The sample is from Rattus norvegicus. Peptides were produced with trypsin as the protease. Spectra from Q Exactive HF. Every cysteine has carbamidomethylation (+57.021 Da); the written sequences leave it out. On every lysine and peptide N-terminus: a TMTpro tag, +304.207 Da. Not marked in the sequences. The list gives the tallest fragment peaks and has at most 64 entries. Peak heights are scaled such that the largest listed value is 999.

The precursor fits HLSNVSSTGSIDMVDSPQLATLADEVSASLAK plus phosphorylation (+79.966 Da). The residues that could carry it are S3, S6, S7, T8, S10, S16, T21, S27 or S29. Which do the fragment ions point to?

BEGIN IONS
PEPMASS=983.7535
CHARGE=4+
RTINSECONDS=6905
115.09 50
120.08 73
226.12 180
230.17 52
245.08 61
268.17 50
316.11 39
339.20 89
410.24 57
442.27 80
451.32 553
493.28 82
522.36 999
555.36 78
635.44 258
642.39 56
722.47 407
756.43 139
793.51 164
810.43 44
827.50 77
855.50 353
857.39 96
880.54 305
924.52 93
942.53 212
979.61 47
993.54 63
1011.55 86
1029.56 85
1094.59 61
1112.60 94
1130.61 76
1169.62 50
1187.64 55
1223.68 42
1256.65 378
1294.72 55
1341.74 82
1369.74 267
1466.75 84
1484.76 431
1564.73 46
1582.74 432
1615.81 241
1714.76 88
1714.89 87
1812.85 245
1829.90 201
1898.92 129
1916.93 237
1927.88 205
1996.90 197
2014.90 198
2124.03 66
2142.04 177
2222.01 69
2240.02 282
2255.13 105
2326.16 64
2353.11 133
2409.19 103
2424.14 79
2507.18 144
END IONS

site: S10 | peptide: HLSNVSSTGS[Phospho]IDMVDSPQLATLADEVSASLAK. Localization to S10 is in line with b8 at 1130.61 and b9 at 1187.64; localization to T8 is not. Placement on S10 fits b7 at 1029.56, b8 at 1130.61 and b9 at 1187.64; placement on S7 does not. b6 at 942.53, b7 at 1029.56 and b8 at 1130.61 will fit S10 but will not fit S6.

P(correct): 0.99
Annotated peaks: 226.12 is internal PQ; 245.08 is internal DE; 316.11 is internal ADE; 339.20 is internal PQL; 410.24 is internal PQLA; 442.27 is b1; 451.32 is y1; 522.36 is y2; 555.36 is b2; 635.44 is y3; 642.39 is b3; 722.47 is y4; 756.43 is b4; 793.51 is y5; 827.50 is a5; 855.50 is b5; 857.39 is b13^2; 880.54 is y6; 924.52 is b6-H2O; 942.53 is b6; 979.61 is y7; 1011.55 is b7-H2O; 1029.56 is b7; 1112.60 is b8-H2O; 1130.61 is b8; 1169.62 is b9-H2O; 1187.64 is b9; 1223.68 is y9; 1256.65 is b10-H3PO4; 1294.72 is y10; 1369.74 is b11-H3PO4; 1484.76 is b12-H3PO4; 1564.73 is b12-H2O; 1582.74 is b12; 1615.81 is b13-H3PO4; 1812.85 is b14; 1829.90 is b15-H3PO4; 1916.93 is b16-H3PO4; 1927.88 is b15; 1996.90 is b16-H2O; 2014.90 is b16; 2142.04 is b18-H3PO4; 2222.01 is b18-H2O; 2240.02 is b18; 2255.13 is b19-H3PO4; 2326.16 is b20-H3PO4; 2353.11 is b19; 2424.14 is b20; 2507.18 is b21-H2O